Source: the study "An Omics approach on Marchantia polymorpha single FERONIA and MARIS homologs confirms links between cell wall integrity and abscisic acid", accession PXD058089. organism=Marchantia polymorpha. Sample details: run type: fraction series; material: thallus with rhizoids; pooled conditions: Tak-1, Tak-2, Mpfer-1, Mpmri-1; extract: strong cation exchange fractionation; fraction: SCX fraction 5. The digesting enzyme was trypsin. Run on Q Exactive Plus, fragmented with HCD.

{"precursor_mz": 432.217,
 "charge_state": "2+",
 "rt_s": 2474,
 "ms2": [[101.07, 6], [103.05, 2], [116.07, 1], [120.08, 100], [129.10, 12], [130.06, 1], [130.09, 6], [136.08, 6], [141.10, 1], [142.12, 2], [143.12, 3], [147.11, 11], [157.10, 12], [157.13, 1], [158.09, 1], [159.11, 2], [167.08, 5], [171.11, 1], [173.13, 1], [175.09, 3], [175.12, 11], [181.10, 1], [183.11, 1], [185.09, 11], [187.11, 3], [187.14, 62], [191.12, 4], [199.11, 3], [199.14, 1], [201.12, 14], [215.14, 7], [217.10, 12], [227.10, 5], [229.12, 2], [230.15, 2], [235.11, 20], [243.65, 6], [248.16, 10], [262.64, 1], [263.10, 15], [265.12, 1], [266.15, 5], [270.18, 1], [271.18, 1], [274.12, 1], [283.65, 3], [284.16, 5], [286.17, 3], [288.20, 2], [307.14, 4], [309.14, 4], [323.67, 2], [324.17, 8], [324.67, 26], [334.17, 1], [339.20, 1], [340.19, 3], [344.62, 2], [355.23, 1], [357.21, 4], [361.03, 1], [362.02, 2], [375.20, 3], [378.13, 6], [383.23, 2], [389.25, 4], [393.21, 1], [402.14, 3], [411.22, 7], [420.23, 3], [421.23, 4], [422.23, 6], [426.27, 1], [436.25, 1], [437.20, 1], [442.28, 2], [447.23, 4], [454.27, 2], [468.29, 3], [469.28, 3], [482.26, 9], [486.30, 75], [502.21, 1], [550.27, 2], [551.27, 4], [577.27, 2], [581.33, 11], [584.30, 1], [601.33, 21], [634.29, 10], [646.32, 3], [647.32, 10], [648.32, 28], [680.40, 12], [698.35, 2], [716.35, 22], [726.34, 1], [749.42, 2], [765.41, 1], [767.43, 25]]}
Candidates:
  FDDPTLR 0.99
Modifications: none
Share of listed intensity explained: 39%
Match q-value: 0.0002
Protein: Phytase-like domain-containing protein (AXG93_3472s1090, A0A176WNN9)
Organism: Marchantia polymorpha
Stretches of unproven order: none
Peak annotations: immonium F at 120.08, y1-NH3 at 158.09, y1 at 175.12, a2 at 235.11, y4^2+ at 243.65, b2 at 263.10, y2-NH3 at 271.18, y2 at 288.20, b3 at 378.13, y3 at 389.25, y4-H2O at 468.29, y4-NH3 at 469.28, y4 at 486.30, y5-NH3 at 584.30, y5 at 601.33, y6-H2O at 698.35, y6 at 716.35